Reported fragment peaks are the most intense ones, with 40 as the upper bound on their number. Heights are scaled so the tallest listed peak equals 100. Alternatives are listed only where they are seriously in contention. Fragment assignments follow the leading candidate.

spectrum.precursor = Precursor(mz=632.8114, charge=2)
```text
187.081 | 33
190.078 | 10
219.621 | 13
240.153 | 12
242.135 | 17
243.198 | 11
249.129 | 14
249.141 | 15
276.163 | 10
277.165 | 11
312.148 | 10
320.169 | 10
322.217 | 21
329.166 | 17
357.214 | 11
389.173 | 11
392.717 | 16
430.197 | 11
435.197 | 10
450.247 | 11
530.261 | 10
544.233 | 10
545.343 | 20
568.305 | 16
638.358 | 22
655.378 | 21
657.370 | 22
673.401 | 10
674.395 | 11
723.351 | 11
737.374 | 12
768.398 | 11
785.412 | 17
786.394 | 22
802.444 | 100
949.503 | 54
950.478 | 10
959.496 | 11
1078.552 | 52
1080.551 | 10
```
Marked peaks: 545.343 (y4) | 674.395 (y5 +E) | 802.444 (y6 +Q) | 949.503 (y7 +F) | 1078.552 (y8 +E) | 657.370 (y5-NH3) | 785.412 (y6-NH3) | 392.717 (y6-H2O++)
Peptide call: DAEFQERLKE [near certain, 98%]
Modifications: none; Theoretical neutral mass: 1263.6095 Da; Mass error: -1.0 ppm; Matched intensity: 40%

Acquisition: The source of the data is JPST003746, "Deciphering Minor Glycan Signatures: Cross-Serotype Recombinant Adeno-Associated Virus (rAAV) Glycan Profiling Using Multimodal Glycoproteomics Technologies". Recorded for this sample: organism: adeno-associated virus (recombinant vector); strain: AAV serotype 9; material: purified recombinant AAV vector preparation. Cleavage enzyme: Asp-N. The spectra were recorded on timsTOF fleX MALDI-2.